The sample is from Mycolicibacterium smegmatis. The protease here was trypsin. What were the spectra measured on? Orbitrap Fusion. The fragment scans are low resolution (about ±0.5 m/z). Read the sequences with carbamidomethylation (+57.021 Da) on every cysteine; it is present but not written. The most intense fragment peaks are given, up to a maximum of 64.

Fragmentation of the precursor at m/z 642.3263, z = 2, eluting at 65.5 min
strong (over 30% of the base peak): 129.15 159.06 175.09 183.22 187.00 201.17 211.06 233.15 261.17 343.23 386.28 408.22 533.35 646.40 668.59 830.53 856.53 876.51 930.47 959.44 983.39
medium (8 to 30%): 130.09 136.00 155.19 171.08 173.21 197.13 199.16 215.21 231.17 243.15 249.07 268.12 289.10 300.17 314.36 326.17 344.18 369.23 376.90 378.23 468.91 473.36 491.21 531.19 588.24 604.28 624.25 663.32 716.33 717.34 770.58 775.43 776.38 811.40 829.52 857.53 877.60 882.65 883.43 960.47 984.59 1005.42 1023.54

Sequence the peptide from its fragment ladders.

The 2+ precursor at m/z 642.3263 corresponds to a neutral mass of 1282.638 Da.

y ions: C-terminus first, starting mass water plus a proton (19.018):
y1 175.09: +156.07 = R
y 289.10: +114.01 = possibly N, or G + G
y 386.28: +97.18 = P
y 533.35: +147.07 = F
y 646.40: +113.05 = L/I
y 775.43: +129.03 = E
y 876.51: +101.08 = T
y 1023.54: +147.03 = possibly F, or M(+15.99)
What is left from the last y ion to MH+: 260.11 = a mass that would fit E + M, or F + L/I, or L/I + M(+15.99), or P + Y

b fragments, read from the N-terminus, starting with one proton (1.007):
b2 261.17: +260.16 = a mass that would fit E + M, or F + L/I, or L/I + M(+15.99), or P + Y
b3 408.22: +147.05 = possibly F, or M(+15.99)

Partial sequence: (260.16 Da)(147.05 Da)TELFP(114.01 Da)R. Each L may be isoleucine.

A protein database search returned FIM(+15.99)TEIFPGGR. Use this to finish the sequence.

FI accounts for the 260.16 gap (calc. 260.152).
M(+15.99) accounts for the 147.05 gap (calc. 147.035).
GG accounts for the 114.01 gap (calc. 114.043).
Its calculated mass is 1282.638 Da, and the precursor gives 1282.638.

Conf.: secure
Labelled peaks:
y1: 175.09
a2: 233.15
b2-H2O: 243.15
b2: 261.17
y3: 289.10
y4-NH3: 369.23
y4: 386.28
b3: 408.22
b4-H2O: 491.21
y5: 533.35
y6: 646.40
y7: 775.43
y8: 876.51
y8 M+1: 877.60
y9: 1023.54